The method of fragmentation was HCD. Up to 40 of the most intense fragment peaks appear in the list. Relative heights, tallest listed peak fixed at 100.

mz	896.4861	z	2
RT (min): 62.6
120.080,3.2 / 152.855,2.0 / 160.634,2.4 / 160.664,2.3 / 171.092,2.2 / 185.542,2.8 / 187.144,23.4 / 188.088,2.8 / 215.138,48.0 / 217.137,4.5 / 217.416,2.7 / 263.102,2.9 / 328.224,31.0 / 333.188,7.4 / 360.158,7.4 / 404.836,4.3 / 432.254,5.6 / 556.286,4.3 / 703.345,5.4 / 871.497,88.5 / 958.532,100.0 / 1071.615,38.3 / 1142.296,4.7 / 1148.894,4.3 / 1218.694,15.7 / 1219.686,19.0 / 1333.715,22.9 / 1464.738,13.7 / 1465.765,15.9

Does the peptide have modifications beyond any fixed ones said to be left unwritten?
No, there is none to report.

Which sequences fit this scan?
TLLMDFLSPTLQVASR (almost certain)

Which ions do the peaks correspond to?
120.080 Imm-F; 187.144 a2+; 215.138 b2+; 263.102 internal-DF; 328.224 b3+; 333.188 y3+; 360.158 internal-LMD; 432.254 y4+; 556.286 b5-H2O+; 703.345 b6-H2O+; 871.497 y8+; 958.532 y9+; 1071.615 y10+; 1218.694 y11+; 1333.715 y12+; 1464.738 y13+

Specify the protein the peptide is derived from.
Bcl-2-like protein 15 (BCL2L15, Q5TBC7), residues 17 to 32.

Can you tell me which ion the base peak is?
Ion: y9+. m/z: 958.532. Corresponds to the last 9 residues (SPTLQVASR), charge 1+.

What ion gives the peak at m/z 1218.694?
The peak at m/z 1218.694 is assigned to y11+, which represents the last 11 residues (FLSPTLQVASR), charge 1+.